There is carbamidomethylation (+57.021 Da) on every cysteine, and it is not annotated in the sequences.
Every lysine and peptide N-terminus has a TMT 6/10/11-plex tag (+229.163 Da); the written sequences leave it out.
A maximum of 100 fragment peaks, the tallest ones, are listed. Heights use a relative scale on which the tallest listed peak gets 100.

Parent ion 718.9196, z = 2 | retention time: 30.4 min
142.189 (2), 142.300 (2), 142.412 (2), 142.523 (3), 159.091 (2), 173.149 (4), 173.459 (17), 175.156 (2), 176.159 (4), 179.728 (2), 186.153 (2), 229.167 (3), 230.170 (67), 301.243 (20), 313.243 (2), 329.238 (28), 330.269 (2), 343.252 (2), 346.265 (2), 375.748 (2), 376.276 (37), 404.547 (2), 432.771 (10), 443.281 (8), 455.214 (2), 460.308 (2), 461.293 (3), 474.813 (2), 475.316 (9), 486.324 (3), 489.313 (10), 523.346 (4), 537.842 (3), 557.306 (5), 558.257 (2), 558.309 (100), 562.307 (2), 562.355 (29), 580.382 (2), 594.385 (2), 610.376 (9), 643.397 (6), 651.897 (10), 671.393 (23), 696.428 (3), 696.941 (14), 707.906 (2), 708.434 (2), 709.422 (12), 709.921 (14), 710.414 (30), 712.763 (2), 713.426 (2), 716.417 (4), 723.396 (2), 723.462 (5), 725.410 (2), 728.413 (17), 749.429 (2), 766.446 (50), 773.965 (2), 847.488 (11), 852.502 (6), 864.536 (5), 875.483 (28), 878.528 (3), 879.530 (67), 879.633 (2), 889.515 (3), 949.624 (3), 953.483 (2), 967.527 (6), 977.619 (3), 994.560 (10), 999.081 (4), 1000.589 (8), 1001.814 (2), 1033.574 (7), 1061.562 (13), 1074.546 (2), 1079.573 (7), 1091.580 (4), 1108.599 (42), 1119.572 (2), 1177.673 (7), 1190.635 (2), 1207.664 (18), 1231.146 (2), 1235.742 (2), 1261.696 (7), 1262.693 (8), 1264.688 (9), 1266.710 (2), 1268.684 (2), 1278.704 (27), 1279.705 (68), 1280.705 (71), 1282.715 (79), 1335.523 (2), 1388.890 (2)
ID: VNDIGFWK (confidence 99%)
Modifications: only the fixed ones
Precursor mass error: +1.2 ppm
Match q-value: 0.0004
Source protein: Tektin-3 (TEKT3, Q9BXF9)
Organism: Homo sapiens
Precursor neutral mass: 1435.825 Da
Order not fixed by the main ion series: none
Marked peaks: imm W = 159.091, whole tag = 230.170, a1 = 301.243, b1 = 329.238, y1 = 376.276, b2 = 443.281, b3 = 558.309, y2 = 562.355, a4 = 643.397, b4 = 671.393, y3 = 709.422, prec-18^2+ = 709.921, b5 = 728.413, y4 = 766.446, a6 = 847.488, b6 = 875.483, y5 = 879.530, y6 = 994.560, a7 = 1033.574, b7 = 1061.562, y7-17 = 1091.580, y7 = 1108.599
Likely interfering peptide: KYNLPIDELSFK, charge 3, m/z 718.76; its peaks: y2 = 523.346, y3 = 610.376, y4 = 723.462, y5 = 852.502, b3 = 864.536, y6 = 967.527, b4 = 977.619, y8 = 1177.673

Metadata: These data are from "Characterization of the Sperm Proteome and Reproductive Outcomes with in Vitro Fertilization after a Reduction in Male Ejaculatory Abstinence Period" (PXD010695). Sample from Homo sapiens. Experimental condition: material: sperm from semen; clinical group: normal. Cleaved with trypsin. Measured on Orbitrap Fusion (HCD).